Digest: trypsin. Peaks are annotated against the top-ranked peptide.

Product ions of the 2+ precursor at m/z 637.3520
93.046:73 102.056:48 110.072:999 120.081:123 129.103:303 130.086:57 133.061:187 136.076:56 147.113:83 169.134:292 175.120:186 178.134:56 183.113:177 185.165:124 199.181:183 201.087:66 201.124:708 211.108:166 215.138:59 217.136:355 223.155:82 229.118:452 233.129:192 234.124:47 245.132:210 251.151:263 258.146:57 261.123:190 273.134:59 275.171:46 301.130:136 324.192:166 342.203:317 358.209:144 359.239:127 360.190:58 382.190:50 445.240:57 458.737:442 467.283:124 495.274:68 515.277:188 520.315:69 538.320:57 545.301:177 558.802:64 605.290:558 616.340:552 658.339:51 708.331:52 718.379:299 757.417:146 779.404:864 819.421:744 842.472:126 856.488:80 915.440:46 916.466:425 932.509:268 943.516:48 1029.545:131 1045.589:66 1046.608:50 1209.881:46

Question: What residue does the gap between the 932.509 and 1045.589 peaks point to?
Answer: Gap 113.080: leucine or isoleucine (L/I), residue mass 113.084.

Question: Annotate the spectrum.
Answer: 147.113 = y1 +K, 275.171 = y2 +Q, 605.290 = y6, 718.379 = y7 +L, 819.421 = y8 +T, 932.509 = y9 +I, 1045.589 = y10 +L, 229.118 = b2 +EV, 342.203 = b3 +L, 129.103 = y1-H2O, 130.086 = y1-NH3, 258.146 = y2-NH3, 211.108 = b2-H2O, 324.192 = b3-H2O, 538.320 = b5-H2O, 102.056 = a1, 201.124 = a2

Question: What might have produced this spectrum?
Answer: EVLITLGGSEQK (99%)
Further peaks fit a co-eluting peptide: LMLHYAGELAR, 2+, precursor 637.34. Ions: 175.120 = y1, 245.132 = b2, 359.239 = y3, 495.274 = b4, 545.301 = y5, 616.340 = y6, 658.339 = b5, 779.404 = y7, 915.440 = b8, 916.466 = y8, 1029.545 = y9